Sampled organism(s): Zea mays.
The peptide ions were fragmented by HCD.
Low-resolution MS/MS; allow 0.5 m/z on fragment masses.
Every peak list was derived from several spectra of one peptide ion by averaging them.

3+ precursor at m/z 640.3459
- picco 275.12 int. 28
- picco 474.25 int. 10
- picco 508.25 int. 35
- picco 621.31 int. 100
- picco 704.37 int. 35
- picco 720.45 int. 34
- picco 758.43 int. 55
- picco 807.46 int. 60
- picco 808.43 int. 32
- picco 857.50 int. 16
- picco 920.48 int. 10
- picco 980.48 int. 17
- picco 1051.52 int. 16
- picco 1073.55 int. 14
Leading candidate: LEHGALPQTDVLADALAGK (prob. 90%)
Modifications: none
Molecular formula: C84H139N23O28
Order not shown by the fragments: L1-A5, P7-Q8, L12-L16, A17-K19
Fragment ions: {"275.12": "y3", "758.43": "y8", "857.50": "y9", "1073.55": "y11", "508.25": "b5", "621.31": "b6", "474.25": "b9^2+"}